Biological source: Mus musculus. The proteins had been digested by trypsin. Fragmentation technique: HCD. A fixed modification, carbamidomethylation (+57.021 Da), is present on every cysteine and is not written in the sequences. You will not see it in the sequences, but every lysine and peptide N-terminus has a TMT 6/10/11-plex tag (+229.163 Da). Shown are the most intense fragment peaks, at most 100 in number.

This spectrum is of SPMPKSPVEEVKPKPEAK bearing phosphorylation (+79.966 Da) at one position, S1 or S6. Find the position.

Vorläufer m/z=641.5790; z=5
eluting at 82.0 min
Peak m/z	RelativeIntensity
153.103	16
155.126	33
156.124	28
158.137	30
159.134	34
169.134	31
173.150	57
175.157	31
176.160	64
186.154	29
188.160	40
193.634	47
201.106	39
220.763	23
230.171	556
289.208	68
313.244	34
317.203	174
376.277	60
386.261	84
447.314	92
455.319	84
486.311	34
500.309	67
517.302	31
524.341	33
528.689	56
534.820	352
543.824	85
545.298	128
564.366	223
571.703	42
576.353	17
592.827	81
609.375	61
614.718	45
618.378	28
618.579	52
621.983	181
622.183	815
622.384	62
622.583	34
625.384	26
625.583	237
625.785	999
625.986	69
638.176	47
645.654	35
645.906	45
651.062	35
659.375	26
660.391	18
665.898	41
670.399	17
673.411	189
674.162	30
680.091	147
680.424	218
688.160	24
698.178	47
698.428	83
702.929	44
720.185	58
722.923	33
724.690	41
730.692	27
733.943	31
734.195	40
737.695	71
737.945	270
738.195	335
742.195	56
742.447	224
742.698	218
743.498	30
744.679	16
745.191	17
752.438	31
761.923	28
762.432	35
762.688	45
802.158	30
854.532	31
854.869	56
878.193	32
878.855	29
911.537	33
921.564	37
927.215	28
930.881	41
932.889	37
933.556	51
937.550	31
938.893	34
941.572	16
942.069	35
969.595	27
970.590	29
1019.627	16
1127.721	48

The signal assigned to b1 at 317.203, b5^2 at 500.309 and b3 at 545.298 is compatible with S6 and not with S1. The modified site is S6, giving SPMPKS[+79.9663]PVEEVKPKPEAK.

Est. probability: 99%
Identified fragments: 230.171 (tag ion) | 289.208 (a1) | 317.203 (b1) | 376.277 (y1) | 386.261 (a2) | 447.314 (y2) | 500.309 (b5^2) | 517.302 (a3) | 528.689 (y8^3) | 534.820 (b6-98^2) | 545.298 (b3) | 564.366 (y6^2) | 571.703 (y9^3) | 576.353 (y3) | 614.718 (y10^3) | 621.983 (parent-98^5) | 638.176 (parent-17^5) | 673.411 (y4) | 680.091 (y12^3) | 680.424 (y12^3 isotope) | 761.923 (b10-98^2) | 911.537 (int(PVEEVK)) | 921.564 (y10^2) | 930.881 (y16^3) | 1019.627 (y12^2) | 1127.721 (y6)